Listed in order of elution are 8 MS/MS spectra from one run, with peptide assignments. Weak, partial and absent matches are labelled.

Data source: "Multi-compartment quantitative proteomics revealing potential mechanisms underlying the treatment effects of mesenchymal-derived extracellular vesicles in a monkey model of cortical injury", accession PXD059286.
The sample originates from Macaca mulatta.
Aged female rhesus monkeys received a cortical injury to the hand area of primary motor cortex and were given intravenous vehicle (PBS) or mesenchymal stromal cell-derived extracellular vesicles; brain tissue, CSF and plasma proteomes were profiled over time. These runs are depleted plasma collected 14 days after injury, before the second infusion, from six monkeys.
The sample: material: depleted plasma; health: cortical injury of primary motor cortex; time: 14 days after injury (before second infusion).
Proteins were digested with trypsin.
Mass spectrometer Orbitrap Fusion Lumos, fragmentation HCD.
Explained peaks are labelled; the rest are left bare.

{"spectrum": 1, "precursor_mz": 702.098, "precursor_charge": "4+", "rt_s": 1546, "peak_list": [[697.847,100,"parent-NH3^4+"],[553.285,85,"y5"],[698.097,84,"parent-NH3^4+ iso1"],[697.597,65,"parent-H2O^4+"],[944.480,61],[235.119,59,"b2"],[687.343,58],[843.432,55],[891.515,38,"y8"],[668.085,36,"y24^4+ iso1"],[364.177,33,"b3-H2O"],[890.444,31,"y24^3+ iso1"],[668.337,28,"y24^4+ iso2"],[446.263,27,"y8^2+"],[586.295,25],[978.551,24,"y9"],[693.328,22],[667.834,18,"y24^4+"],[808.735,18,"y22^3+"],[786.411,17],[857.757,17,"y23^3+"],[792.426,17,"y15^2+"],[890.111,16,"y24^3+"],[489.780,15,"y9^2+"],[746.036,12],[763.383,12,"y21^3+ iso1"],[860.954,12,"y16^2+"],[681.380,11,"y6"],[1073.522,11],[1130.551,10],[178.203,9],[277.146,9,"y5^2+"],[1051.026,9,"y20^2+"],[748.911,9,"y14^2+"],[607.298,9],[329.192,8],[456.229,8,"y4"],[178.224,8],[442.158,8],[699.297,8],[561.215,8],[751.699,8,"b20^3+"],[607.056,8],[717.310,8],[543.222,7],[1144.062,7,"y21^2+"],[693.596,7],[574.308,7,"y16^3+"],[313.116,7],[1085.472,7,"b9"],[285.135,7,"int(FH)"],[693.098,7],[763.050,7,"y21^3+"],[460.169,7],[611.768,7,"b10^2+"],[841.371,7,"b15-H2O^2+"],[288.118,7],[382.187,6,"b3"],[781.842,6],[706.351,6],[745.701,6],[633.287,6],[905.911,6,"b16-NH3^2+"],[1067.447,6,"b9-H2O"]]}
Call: HPFHWGGHEHSSTTTKSPLKPHGSR
Match confidence: 99%
Molecular formula: C124H181N41O35
Bonds covered: 13 of 24
Precursor neutral mass: 2804.363 Da

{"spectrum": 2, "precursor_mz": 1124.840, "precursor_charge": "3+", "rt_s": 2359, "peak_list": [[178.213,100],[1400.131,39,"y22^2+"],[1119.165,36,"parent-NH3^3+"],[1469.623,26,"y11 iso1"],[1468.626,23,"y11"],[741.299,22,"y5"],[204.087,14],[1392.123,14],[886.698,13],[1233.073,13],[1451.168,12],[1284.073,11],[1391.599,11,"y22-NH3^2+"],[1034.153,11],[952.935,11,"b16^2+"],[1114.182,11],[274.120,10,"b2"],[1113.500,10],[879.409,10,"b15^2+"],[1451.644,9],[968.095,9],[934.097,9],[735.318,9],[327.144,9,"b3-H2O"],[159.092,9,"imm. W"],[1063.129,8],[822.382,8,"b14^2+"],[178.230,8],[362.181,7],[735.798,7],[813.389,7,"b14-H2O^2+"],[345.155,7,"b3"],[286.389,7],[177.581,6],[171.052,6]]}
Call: WSAQTPHTHNRTPENFPC(+57.02)KNLDENYC(+57.02)R
Match confidence: 90%
Molecular formula: C143H210N46O46S2
Bonds covered: 7 of 26
Protein match: Plasminogen (PLG, P12545)
Precursor neutral mass: 3371.498 Da

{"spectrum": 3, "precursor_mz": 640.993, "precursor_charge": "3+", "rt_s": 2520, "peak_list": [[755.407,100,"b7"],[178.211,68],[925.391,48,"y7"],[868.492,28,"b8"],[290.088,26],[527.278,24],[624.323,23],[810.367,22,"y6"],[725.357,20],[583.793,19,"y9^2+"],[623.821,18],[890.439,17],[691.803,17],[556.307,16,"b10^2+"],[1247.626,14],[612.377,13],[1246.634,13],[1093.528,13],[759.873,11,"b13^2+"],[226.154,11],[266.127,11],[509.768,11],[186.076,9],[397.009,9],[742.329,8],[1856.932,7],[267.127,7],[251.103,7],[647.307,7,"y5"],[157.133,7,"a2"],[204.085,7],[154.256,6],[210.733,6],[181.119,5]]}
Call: ALAREVDLKDYEDQQK
Match confidence: 90%
Molecular formula: C82H133N23O30
Bonds covered: 6 of 15
Precursor neutral mass: 1919.957 Da

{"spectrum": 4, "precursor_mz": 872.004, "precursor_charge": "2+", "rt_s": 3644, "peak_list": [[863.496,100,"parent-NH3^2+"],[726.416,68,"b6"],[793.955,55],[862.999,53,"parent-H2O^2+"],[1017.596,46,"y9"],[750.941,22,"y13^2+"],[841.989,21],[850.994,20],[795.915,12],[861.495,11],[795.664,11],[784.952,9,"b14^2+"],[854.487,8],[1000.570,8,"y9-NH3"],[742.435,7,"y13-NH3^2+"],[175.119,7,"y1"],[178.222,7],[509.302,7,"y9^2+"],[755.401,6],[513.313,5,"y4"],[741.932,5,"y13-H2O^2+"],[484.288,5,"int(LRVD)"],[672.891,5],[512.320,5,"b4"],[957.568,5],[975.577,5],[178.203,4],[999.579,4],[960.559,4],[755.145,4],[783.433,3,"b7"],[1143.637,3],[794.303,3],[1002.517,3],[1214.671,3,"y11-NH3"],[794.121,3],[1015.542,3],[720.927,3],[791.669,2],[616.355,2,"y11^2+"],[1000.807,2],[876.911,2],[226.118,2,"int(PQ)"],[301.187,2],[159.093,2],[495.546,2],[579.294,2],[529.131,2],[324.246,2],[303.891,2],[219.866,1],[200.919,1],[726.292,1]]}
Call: LELRVDGPPPRPQLR
Match confidence: 90%
Molecular formula: C77H131N25O21
Bonds covered: 6 of 14
Precursor neutral mass: 1741.993 Da

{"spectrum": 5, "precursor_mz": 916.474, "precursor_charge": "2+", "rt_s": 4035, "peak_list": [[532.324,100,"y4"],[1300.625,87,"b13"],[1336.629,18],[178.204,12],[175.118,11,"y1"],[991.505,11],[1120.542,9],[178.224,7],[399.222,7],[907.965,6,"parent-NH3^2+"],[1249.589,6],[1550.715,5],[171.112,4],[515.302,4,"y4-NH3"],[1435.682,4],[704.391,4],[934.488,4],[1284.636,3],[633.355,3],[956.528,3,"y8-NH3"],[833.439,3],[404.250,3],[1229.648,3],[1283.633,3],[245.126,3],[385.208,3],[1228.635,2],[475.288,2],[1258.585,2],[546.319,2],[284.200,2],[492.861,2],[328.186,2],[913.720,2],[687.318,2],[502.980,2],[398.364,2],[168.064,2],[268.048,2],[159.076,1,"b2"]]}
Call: ASSGTQNNVLRGDPFIR
Match confidence: 60%
Precursor neutral mass: 1830.933 Da
Likely co-fragmented peptide: AVLDVSEEGTEASAATGVK [z=2] - 171.112 b2; 399.222 b4; 404.250 y4; 475.288 y5; 633.355 y7; 704.391 y8; 833.439 y9; 934.488 y10; 991.505 y11; 1120.542 y12; 1249.589 y13; 1336.629 y14; 1435.682 y15; 1550.715 y16

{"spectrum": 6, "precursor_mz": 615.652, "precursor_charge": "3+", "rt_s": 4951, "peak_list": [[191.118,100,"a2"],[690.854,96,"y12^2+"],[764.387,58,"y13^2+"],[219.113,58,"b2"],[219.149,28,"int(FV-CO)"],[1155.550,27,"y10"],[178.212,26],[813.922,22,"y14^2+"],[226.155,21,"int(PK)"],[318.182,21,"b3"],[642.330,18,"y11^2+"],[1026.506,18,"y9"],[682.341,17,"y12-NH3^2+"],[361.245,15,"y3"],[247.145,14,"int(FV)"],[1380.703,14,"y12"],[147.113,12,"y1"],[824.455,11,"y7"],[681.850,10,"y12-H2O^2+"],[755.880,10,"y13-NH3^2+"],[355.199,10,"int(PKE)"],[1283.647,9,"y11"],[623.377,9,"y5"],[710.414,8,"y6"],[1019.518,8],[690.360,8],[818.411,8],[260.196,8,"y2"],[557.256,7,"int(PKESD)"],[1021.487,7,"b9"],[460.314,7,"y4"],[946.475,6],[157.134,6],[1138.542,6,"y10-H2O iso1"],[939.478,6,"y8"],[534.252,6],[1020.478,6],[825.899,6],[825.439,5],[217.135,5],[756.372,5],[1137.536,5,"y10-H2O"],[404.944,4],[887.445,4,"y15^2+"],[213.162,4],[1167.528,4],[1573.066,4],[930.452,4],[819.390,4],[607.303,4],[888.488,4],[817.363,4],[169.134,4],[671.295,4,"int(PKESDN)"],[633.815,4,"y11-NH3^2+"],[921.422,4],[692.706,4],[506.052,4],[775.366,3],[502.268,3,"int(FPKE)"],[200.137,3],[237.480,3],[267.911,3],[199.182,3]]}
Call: AFVFPKESDNSYVTLK
Match confidence: 99%
Molecular formula: C86H129N19O26
Bonds covered: 15 of 15
Protein match: Pentraxin family member (CRP, F7DHQ1)
Precursor neutral mass: 1843.934 Da

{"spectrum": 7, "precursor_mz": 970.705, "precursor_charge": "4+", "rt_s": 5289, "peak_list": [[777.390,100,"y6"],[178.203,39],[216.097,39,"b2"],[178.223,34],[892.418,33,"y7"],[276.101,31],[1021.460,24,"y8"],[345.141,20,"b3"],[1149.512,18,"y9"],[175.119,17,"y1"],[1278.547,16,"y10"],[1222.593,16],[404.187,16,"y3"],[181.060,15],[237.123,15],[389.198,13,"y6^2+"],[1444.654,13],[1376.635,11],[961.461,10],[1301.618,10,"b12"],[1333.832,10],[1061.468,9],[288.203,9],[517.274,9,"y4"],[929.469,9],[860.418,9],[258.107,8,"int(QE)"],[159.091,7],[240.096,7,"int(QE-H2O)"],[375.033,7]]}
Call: SQETGDLDVRSLQETDKITEVQEEQEDPYLNDR
Match confidence: 90%
Molecular formula: C160H255N45O67
Bonds covered: 11 of 32
Protein match: Fibulin-1 (FBLN1, F6PLV7)
Precursor neutral mass: 3878.791 Da

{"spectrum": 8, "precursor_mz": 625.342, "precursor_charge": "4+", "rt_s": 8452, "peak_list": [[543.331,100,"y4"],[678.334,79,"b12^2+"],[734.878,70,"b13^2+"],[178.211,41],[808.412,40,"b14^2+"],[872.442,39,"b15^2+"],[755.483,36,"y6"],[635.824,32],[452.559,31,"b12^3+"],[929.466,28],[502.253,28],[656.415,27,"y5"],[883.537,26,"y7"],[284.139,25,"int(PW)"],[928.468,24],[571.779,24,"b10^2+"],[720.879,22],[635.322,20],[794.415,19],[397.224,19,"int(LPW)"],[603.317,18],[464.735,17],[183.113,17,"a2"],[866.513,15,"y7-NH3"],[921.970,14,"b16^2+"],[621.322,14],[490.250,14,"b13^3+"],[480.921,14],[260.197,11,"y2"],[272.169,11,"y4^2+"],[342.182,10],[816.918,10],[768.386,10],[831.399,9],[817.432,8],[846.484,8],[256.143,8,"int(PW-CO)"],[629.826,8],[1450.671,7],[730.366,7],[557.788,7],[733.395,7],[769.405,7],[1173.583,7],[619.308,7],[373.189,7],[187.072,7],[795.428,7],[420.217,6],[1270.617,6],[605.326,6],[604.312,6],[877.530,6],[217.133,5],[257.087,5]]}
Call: (-17.03)-QVPAHARDFHVNLFQVLPWLK
Match confidence: 90%
Molecular formula: C120H176N32O27
Bonds covered: 8 of 20
Precursor neutral mass: 2497.339 Da